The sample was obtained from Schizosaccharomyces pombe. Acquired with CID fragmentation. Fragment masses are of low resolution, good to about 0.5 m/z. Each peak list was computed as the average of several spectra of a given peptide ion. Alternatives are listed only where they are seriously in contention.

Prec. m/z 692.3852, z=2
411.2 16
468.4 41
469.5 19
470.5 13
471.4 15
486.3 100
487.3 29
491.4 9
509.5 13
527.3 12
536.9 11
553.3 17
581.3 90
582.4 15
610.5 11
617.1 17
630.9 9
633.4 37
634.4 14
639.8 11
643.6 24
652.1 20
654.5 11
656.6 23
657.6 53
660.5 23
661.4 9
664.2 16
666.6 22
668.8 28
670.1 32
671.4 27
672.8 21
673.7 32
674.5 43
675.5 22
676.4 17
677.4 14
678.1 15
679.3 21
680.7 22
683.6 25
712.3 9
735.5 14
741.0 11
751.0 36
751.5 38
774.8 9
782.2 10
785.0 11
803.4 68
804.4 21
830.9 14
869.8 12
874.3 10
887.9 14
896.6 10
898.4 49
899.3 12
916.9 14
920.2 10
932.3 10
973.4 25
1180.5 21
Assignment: Q(-17.03)ISVGLIGFPNAGK
Assignment confidence: very strong
Modified residues: cyclisation to pyroglutamate on Q1
Calculated mass: 1382.7558 Da
Share of listed intensity explained: 43%
Cleavages seen: 7 of 13
Order not fixed by the main ion series: Q1-S3, I7-G8, P10-A12, G13-K14
Marked peaks:
411.2 16 b4
468.4 41 b5
469.5 19 unassigned
470.5 13 unassigned
471.4 15 unassigned
486.3 100 y5
487.3 29 y5 isotope
491.4 9 unassigned
509.5 13 unassigned
527.3 12 unassigned
536.9 11 y11(2+)
553.3 17 a6
581.3 90 b6
582.4 15 b6 isotope
610.5 11 unassigned
617.1 17 unassigned
630.9 9 unassigned
633.4 37 y6
634.4 14 y6 isotope
639.8 11 unassigned
643.6 24 unassigned
652.1 20 unassigned
654.5 11 unassigned
656.6 23 unassigned
657.6 53 unassigned
660.5 23 unassigned
661.4 9 unassigned
664.2 16 unassigned
666.6 22 unassigned
668.8 28 unassigned
670.1 32 unassigned
671.4 27 unassigned
672.8 21 unassigned
673.7 32 unassigned
674.5 43 unassigned
675.5 22 unassigned
676.4 17 unassigned
677.4 14 unassigned
678.1 15 unassigned
679.3 21 unassigned
680.7 22 unassigned
683.6 25 precursor-H2O(2+)
712.3 9 unassigned
735.5 14 unassigned
741.0 11 unassigned
751.0 36 unassigned
751.5 38 b8
774.8 9 unassigned
782.2 10 unassigned
785.0 11 unassigned
803.4 68 y8
804.4 21 y8 isotope
830.9 14 unassigned
869.8 12 unassigned
874.3 10 unassigned
887.9 14 unassigned
896.6 10 unassigned
898.4 49 b9
899.3 12 b9 isotope
916.9 14 unassigned
920.2 10 unassigned
932.3 10 unassigned
973.4 25 y10
1180.5 21 b12